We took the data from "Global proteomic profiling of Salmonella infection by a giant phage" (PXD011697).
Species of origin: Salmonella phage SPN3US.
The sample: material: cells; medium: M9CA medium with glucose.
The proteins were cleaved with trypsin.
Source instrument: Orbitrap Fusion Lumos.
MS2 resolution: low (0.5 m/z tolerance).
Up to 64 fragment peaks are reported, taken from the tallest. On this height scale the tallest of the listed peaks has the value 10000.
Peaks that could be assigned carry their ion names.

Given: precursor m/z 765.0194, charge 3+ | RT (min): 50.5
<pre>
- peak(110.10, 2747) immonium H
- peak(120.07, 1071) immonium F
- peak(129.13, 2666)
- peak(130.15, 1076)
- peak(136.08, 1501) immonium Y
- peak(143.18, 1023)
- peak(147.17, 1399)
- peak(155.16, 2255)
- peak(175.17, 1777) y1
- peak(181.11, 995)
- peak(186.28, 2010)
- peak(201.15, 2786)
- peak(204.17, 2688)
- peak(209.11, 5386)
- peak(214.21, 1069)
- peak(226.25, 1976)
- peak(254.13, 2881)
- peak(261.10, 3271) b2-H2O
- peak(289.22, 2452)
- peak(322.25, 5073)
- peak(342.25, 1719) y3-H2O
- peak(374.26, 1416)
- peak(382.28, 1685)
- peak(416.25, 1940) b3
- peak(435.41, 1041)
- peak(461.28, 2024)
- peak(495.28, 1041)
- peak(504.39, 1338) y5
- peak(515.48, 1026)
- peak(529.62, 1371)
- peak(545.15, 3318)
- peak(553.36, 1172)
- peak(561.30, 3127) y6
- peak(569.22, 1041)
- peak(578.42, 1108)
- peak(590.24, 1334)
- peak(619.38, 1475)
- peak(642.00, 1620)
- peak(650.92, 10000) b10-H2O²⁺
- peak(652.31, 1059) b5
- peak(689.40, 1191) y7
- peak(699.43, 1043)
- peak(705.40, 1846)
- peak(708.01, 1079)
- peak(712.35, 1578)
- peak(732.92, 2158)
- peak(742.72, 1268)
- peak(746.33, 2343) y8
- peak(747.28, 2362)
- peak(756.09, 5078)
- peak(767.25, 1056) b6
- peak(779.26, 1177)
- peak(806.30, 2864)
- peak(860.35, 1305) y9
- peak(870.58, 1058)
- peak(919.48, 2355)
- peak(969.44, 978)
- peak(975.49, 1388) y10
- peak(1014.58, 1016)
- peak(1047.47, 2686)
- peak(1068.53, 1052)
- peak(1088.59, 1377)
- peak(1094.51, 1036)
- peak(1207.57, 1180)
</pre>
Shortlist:
* DYHHVDKYIFDNGQGGSGQR (confident)
Calculated mass: 2292.0308 Da
Precursor mass error: +2.4 ppm
Cleavages seen: 10 of 19
Order not shown by the fragments: D1-H3, H4-V5, K7-F10, G16-Q19